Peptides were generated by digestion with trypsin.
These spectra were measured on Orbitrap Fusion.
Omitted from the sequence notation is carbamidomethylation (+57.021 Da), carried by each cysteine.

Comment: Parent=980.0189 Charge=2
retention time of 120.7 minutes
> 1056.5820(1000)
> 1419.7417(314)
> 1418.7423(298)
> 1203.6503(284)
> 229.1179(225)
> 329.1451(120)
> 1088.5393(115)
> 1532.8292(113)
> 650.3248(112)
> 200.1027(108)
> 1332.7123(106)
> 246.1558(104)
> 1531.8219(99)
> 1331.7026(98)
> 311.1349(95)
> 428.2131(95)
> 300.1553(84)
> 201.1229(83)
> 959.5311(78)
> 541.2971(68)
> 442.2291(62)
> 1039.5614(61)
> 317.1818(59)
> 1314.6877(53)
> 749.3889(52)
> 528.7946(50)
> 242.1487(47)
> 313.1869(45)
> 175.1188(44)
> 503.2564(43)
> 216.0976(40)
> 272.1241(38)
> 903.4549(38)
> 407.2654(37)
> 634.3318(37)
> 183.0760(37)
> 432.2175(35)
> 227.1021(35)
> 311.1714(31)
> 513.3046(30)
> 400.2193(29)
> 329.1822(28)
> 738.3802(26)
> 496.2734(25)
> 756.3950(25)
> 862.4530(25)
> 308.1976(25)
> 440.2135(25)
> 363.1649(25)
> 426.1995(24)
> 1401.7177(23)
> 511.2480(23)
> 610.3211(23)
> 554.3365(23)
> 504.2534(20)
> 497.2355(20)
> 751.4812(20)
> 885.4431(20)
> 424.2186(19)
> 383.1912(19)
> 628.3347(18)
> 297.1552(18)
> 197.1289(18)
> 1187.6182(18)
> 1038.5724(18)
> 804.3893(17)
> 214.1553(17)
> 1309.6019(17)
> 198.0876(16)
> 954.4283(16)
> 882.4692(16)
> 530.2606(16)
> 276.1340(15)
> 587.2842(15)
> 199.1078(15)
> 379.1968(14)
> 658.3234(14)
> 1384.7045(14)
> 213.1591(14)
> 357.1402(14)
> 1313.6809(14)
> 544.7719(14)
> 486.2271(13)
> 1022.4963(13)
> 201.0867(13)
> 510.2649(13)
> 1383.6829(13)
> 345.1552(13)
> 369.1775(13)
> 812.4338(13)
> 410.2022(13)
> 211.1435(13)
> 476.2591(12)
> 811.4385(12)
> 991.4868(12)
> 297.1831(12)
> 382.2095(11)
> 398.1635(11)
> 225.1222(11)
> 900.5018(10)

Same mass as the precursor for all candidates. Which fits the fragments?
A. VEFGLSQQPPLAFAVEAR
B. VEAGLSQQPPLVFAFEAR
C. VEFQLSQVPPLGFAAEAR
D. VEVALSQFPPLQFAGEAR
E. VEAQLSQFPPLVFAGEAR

VEAQLSQFPPLVFAGEAR, choice E. b and y ion matches: 3 for A, 4 for B, 5 for C, 6 for D and 19 for E.

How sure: very strong, 99%
Peak assignments: 1056.58 (y(10)+), 1419.74 (y(13)+ M+1), 1418.74 (y(13)+), 1203.65 (y(11)+), 229.12 (b(2)+), 329.15 (internal EAQ), 1532.83 (y(14)+ M+1), 650.32 (y(6)+), 200.10 (internal AQ), 1332.71 (y(12)+ M+1), 246.16 (y(2)+), 1531.82 (y(14)+), 1331.70 (y(12)+), 311.13 (internal EAQ-H2O), 428.21 (b(4)+), 300.16 (b(3)+), 201.12 (a(2)+), 959.53 (y(9)+), 541.30 (b(5)+), 442.23 (internal EAQL), 1039.56 (y(10)-NH3+), 1314.69 (y(12)-NH3+), 749.39 (y(7)+), 528.79 (y(10)++), 242.15 (internal QL), 313.19 (internal AQL), 175.12 (y(1)+), 503.26 (y(5)+), 216.10 (internal SQ), 903.45 (b(8)+), 407.27 (internal PPLV), 183.08 (internal EA-H2O), 432.22 (y(4)+), 311.17 (internal QLS-H2O), 513.30 (a(5)+), 400.22 (a(4)+), 329.18 (internal QLS), 738.38 (b(7)-H2O+), 308.20 (internal PPL), 363.16 (internal SQF), 1401.72 (y(13)-NH3+), 610.32 (b(6)-H2O+), 554.34 (internal PPLVF), 885.44 (b(8)-H2O+), 628.33 (b(6)+), 1038.57 (y(10)-H2O+), 214.16 (internal QL-CO), 198.09 (internal SQ-H2O), 276.13 (internal QF), 213.16 (internal LV), 486.23 (y(5)-NH3+), 201.09 (internal EA), 345.16 (internal SQF-H2O), 410.20 (b(4)-H2O+), 211.14 (internal PL)